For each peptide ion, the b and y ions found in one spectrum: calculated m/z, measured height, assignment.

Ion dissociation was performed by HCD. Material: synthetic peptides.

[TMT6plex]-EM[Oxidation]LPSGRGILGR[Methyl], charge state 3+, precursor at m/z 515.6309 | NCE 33
189.135 50 (y1)
246.156 15 (y2)
343.227 3 (y6^2)
359.213 20 (b1)
359.240 18 (y3)
371.738 21 (y7^2)
463.780 46 (y9^2)
472.324 13 (y4)
506.248 55 (b2)
508.773 37 (b7^2)
520.322 38 (y10^2)
529.346 100 (y5)
537.284 5 (b8^2)
593.840 25 (y11^2)
619.332 51 (b3)
650.368 8 (b10^2)
678.879 29 (b11^2)

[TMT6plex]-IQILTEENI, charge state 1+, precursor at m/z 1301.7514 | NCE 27
343.254 21 (b1)
471.313 45 (b2)
584.397 73 (b3)
605.278 2 (y5)
697.481 100 (b4)
718.362 3 (y6)
798.529 55 (b5)
831.446 2 (y7)
927.571 66 (b6)
959.504 9 (y8)
1056.614 78 (b7)
1170.657 57 (b8)

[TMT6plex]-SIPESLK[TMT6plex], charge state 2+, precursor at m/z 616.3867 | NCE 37
317.202 73 (b1)
376.276 35 (y1)
401.747 3 (y5^2)
430.286 55 (b2)
489.360 10 (y2)
576.392 23 (y3)
656.382 9 (b4)
705.434 6 (y4)
743.414 8 (b5)
802.487 100 (y5)
856.498 4 (b6)
915.571 8 (y6)

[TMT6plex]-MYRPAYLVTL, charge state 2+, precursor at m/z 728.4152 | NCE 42
132.102 29 (y1)
233.150 70 (y2)
361.211 49 (b1)
424.736 33 (b5^2)
506.268 100 (b6^2)
524.274 33 (b2)
562.810 87 (b7^2)
612.344 27 (b8^2)
662.868 5 (b9^2)
680.375 20 (b3)
776.455 2 (y7)
777.428 3 (b4)
848.465 10 (b5)
932.556 2 (y8)
1011.528 27 (b6)
1095.620 7 (y9)
1124.612 24 (b7)
1223.681 3 (b8)

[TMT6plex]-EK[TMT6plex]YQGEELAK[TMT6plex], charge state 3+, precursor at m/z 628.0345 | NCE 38
358.739 28 (b2^2)
359.213 30 (b1)
376.276 91 (y1)
440.271 27 (b3^2)
447.313 100 (y2)
504.300 58 (b4^2)
532.811 25 (b5^2)
560.397 52 (y3)
597.332 55 (b6^2)
661.853 75 (b7^2)
689.440 34 (y4)
716.471 6 (b2)
718.395 26 (b8^2)
753.914 12 (b9^2)
762.445 11 (y9^2)
818.482 11 (y5)
875.504 30 (y6)
879.534 6 (b3)
1003.562 7 (y7)
1007.593 5 (b4)
1064.614 2 (b5)
1166.625 9 (y8)
1193.657 4 (b6)
1322.699 3 (b7)

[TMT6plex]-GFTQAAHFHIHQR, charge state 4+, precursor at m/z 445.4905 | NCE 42
175.119 38 (y1)
220.622 22 (y3^2)
277.164 3 (y4^2)
287.192 100 (b1)
303.178 35 (y2)
325.507 3 (y7^3)
345.693 9 (y5^2)
419.228 7 (y6^2)
434.260 74 (b2)
440.236 57 (y3)
471.753 3 (b7^2)
487.757 7 (y7^2)
523.276 2 (y8^2)
535.308 25 (b3)
553.320 33 (y4)
558.794 1 (y9^2)
663.366 14 (b4)
673.347 7 (y11^2)
690.379 41 (y5)
734.403 7 (b5)
805.441 9 (b6)
837.448 26 (y6)
974.507 2 (y7)

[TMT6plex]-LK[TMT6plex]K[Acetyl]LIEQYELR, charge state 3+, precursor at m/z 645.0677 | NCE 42
175.119 97 (y1)
288.203 100 (y2)
343.254 25 (b1)
350.760 17 (b2^2)
417.246 8 (y3)
435.812 79 (b3^2)
492.355 83 (b4^2)
548.897 42 (b5^2)
580.309 11 (y4)
613.418 59 (b6^2)
677.447 54 (b7^2)
700.512 3 (b2)
708.367 21 (y5)
758.979 10 (b8^2)
795.974 14 (y10^2)
823.500 10 (b9^2)
837.410 21 (y6)
870.618 5 (b3)
880.042 6 (b10^2)
950.494 18 (y7)
983.702 4 (b4)
1063.578 13 (y8)
1096.786 2 (b5)
1225.828 3 (b6)
1233.684 11 (y9)

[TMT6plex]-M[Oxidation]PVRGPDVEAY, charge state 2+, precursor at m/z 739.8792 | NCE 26
182.081 10 (y1)
253.118 8 (y2)
377.206 29 (b1)
382.161 2 (y3)
499.768 100 (b7^2)
549.302 6 (b8^2)
573.327 7 (b3)
613.824 52 (b9^2)
649.342 54 (b10^2)
729.428 6 (b4)
750.330 6 (y7)
906.432 4 (y8)
998.529 4 (b7)
1097.598 3 (b8)
1102.553 56 (y10)
1226.640 5 (b9)

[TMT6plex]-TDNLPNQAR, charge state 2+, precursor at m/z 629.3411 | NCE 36
175.119 84 (y1)
246.156 16 (y2)
331.218 16 (b1)
446.245 63 (b2)
560.288 68 (b3)
585.310 47 (y5)
673.372 100 (b4)
698.394 14 (y6)
812.437 92 (y7)
884.468 19 (b6)
927.464 20 (y8)
1012.526 10 (b7)

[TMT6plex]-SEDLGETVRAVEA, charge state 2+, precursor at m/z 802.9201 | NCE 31
219.098 4 (y2)
317.202 12 (b1)
318.166 2 (y3)
446.245 17 (b2)
545.304 5 (y5)
561.272 100 (b3)
608.822 35 (b9^2)
644.341 12 (b10^2)
674.356 14 (b4)
693.875 23 (b11^2)
731.377 6 (b5)
745.420 20 (y7)
758.396 85 (b12^2)
860.420 29 (b6)
931.484 16 (y9)
961.468 13 (b7)
1044.568 67 (y10)
1060.536 7 (b8)
1159.595 10 (y11)
1288.638 8 (y12)

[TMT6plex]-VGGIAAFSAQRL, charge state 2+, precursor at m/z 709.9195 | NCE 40
132.102 5 (y1)
288.203 12 (y2)
329.239 2 (b1)
416.262 7 (y3)
487.299 11 (y4)
556.366 28 (b4)
574.331 7 (y5)
627.403 69 (b5)
644.372 10 (b11^2)
698.440 100 (b6)
721.399 8 (y6)
792.436 7 (y7)
845.508 29 (b7)
863.473 7 (y8)
932.540 23 (b8)
976.557 2 (y9)
1003.577 8 (b9)
1131.636 9 (b10)